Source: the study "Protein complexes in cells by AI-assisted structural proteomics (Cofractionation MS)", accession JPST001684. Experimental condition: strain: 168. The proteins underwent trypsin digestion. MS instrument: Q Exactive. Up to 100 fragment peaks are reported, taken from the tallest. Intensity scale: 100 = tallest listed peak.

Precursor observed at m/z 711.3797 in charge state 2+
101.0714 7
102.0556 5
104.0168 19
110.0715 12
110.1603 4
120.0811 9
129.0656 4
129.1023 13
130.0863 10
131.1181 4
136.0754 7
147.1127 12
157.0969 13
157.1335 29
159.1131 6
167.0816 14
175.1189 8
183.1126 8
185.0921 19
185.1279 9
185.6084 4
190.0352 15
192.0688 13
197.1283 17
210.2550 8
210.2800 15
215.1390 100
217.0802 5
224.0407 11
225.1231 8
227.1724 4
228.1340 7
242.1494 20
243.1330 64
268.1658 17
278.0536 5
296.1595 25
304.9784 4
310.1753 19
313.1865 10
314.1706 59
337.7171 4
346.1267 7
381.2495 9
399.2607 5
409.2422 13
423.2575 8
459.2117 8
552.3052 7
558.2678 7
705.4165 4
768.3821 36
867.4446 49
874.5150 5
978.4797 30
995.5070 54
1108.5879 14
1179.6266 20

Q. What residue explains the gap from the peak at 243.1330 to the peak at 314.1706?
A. The spacing comes out at 71.0376. That corresponds to alanine (A), residue mass 71.0371.

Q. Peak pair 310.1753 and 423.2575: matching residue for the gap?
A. The two peaks differ by 113.0822; this matches leucine or isoleucine (L/I), residue mass 113.0841.

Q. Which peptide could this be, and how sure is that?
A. ELAIQVSEELYK, probability 0.99

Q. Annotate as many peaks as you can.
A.
m/z 101.0714: imm(Q)
m/z 102.0556: a1
m/z 129.1023: y1-H2O
m/z 130.0863: y1-NH3
m/z 136.0754: imm(Y)
m/z 147.1127: y1
m/z 157.1335: int(LA-CO)
m/z 185.1279: int(LA)
m/z 215.1390: a2
m/z 217.0802: int(SE)
m/z 225.1231: b2-H2O
m/z 228.1340: int(QV)
m/z 242.1494: int(IQ)
m/z 243.1330: b2
m/z 296.1595: b3-H2O
m/z 310.1753: y2
m/z 313.1865: int(AIQ)
m/z 314.1706: b3
m/z 346.1267: int(SEE)
m/z 409.2422: b4-H2O
m/z 423.2575: y3
m/z 459.2117: int(SEEL)
m/z 552.3052: y4
m/z 768.3821: y6
m/z 867.4446: y7
m/z 978.4797: y8-NH3
m/z 995.5070: y8
m/z 1108.5879: y9
m/z 1179.6266: y10

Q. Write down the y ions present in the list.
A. y1, y2, y3, y4, y6, y7, y8, y9 and y10.

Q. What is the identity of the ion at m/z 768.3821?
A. The identity of the m/z 768.3821 peak is y6: the last 6 residues (SEELYK), charge 1+.

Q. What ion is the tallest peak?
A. For m/z 215.1390, the assignment is a2: the first 2 residues (EL), charge 1+, minus CO.

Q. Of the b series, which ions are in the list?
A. b2 and b3.